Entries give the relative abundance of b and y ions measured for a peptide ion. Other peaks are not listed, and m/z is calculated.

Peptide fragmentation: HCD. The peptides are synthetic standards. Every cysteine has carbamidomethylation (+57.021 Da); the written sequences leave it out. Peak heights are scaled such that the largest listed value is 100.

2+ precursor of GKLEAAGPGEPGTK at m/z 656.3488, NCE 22
147.113 5 y1
186.124 40 b2
248.160 2 y2
299.208 18 b3
305.182 1 y3
314.177 2 b7++
402.235 100 y4
428.250 25 b4
499.287 26 b5
531.277 2 y5
563.791 9 y12++
570.325 51 b6
583.296 2 b13++
588.299 1 y6
627.346 26 b7
627.838 4 y13++
685.352 34 y7
742.373 59 y8
781.420 2 b9
813.410 34 y9
884.447 28 y10
910.463 46 b10
1013.490 22 y11
1064.537 1 b12
1126.574 23 y12

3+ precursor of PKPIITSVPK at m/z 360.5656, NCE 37
147.113 21 y1
226.155 31 b2
244.166 100 y2
323.208 1 b3
343.234 5 y3
430.266 5 y4
436.292 2 b4
531.314 6 y5
644.398 1 y6

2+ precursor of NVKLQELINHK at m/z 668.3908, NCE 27
147.113 13 y1
214.119 28 b2
284.172 20 y2
342.214 12 b3
398.215 25 y3
455.298 32 b4
497.788 6 y8++
511.299 14 y4
561.835 100 y9++
583.356 8 b5
595.338 15 b10++
611.369 16 y10++
624.383 15 y5
712.399 11 b6
753.425 19 y6
825.483 6 b7
881.484 42 y7
938.567 12 b8
994.568 70 y8
1052.610 12 b9
1122.663 43 y9
1189.669 4 b10

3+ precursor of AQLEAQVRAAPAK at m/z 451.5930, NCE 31
147.113 30 y1
200.103 72 b2
218.150 4 y2
313.187 4 b3
315.203 30 y3
356.727 3 y7++
386.240 3 y4
420.756 6 y8++
442.230 2 b4
456.275 41 y9++
457.277 6 y5
520.796 48 y10++
568.315 9 b11++
577.338 100 y11++
613.378 4 y6
641.325 18 b6
712.446 9 y7
911.542 26 y9
1040.585 7 y10

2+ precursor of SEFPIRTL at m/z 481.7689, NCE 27
132.102 14 y1
217.082 57 b2
233.150 1 y2
300.197 26 y5++
364.150 6 b3
373.732 34 y6++
389.251 4 y3
416.222 1 b7++
461.203 1 b4
502.335 7 y4
599.388 100 y5
730.388 1 b6
746.456 42 y6
831.436 10 b7

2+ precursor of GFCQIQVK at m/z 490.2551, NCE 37
147.113 75 y1
205.097 42 b2
246.181 73 y2
365.128 22 b3
374.240 57 y3
388.210 8 y6++
487.324 92 y4
493.186 3 b4
615.382 42 y5
775.413 100 y6

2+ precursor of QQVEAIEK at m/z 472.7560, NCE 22
147.113 21 y1
257.124 16 b2
276.155 34 y2
344.697 14 y6++
356.193 2 b3
389.239 26 y3
408.727 3 y7++
460.277 76 y4
485.235 1 b4
556.273 1 b5
589.319 100 y5
669.357 2 b6
688.388 96 y6
798.399 2 b7
816.446 4 y7

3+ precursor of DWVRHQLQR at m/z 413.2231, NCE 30
175.119 11 y1
272.664 1 y4++
279.145 1 b4++
302.114 8 b2
303.178 7 y2
341.193 6 y5++
347.675 2 b5++
411.704 3 b6++
416.262 13 y3
419.244 21 y6++
468.778 100 y7++
532.275 1 b8++
544.320 12 y4
557.283 7 b4
561.818 9 y8++
681.379 8 y5
694.342 5 b5
822.401 1 b6